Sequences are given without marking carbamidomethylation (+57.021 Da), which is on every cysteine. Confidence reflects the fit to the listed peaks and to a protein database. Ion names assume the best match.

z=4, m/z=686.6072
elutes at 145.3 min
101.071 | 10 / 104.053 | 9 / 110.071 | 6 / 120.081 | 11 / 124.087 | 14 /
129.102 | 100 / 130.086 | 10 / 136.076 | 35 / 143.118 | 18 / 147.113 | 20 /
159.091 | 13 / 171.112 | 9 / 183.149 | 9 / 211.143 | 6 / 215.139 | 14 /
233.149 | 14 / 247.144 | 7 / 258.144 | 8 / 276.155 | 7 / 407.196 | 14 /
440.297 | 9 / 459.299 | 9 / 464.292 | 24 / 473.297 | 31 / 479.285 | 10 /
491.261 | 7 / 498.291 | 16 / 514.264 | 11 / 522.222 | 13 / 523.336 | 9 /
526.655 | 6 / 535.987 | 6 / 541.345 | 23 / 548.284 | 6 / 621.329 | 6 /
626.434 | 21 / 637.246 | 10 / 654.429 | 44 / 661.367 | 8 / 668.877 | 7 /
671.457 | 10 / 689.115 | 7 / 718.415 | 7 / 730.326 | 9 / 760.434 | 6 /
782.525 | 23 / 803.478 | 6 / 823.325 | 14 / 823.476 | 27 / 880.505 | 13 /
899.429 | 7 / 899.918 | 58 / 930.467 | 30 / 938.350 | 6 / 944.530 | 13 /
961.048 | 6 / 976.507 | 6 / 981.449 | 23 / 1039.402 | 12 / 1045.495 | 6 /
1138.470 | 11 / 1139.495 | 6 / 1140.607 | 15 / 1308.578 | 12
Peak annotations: y1 +K (147.11), y2 +E (276.16), y3 +M (407.20), y4 +D (522.22), y5 +D (637.25), y6 +W (823.33), y7 +N(deam) (938.35), y8 +T (1039.40), y12^2+ (730.33), y15^2+ +PIE (899.92), y16^2+ +Y (981.45), y17^2+ +K (1045.50), b4 (440.30), b5 +T (541.35), b6 +L (654.43), b7 +K (782.53), b8^2+ +Y (473.30), b17^2+ (961.05), y1-H2O (129.10), y1-NH3 (130.09), y2-H2O (258.14), b5-H2O (523.34), b8-H2O^2+ (464.29), a6 (626.43), internal-GI-CO (143.12), internal-GI (171.11), internal-PI-CO (183.15), internal-PI (211.14), internal-LT (215.14), Imm-M (104.05), Imm-H (110.07), Imm-Y (136.08), Imm-W (159.09)
What it could be:
  RGILTLKYPIEHGIITN(deam)WDDMEK (confidence 99%)
Modifications: deamidation on N17; Theoretical neutral mass: 2742.4051 Da; Bonds covered: 14 of 22; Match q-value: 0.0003

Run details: The sample was taken from Homo sapiens. Experimental condition: material: brain; extract: sarkosyl-insoluble fraction; method: label-free LC-MS/MS, Q Exactive Plus. Digestion protease: trypsin. Peptides were fragmented with HCD.